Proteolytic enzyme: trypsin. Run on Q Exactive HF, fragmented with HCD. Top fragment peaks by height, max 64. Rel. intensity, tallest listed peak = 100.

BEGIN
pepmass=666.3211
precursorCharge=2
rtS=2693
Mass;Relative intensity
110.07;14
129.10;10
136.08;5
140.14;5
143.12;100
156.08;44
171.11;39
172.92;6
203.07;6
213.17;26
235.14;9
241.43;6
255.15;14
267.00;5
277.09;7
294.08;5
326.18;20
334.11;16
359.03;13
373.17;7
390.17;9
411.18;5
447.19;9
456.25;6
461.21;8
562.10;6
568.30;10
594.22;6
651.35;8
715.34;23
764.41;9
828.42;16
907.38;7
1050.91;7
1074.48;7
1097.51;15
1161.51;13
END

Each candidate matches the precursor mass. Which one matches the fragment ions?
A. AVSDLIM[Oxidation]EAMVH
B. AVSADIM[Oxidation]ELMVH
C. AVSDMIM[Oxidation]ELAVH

Choice C, AVSDMIM[Oxidation]ELAVH. The number of matched b and y ions is 6 for A, 5 for B and 10 for C.

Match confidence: high
Explained peaks: 110.07 (Imm-H), 143.12 (a_2+), 156.08 (y_1+), 171.11 (b_2+), 203.07 (int. SD), 255.15 (y_2+), 277.09 (int. M[Oxidation]E), 326.18 (y_3+), 334.11 (int. SDM), 373.17 (b_4+), 390.17 (int. IM[Oxidation]E), 447.19 (int. SDMI), 461.21 (int. M[Oxidation]ELA), 568.30 (y_5+), 651.35 (y_6-CH4SO+), 715.34 (y_6+), 828.42 (y_7+), 1074.48 (y_9+), 1161.51 (y_10+)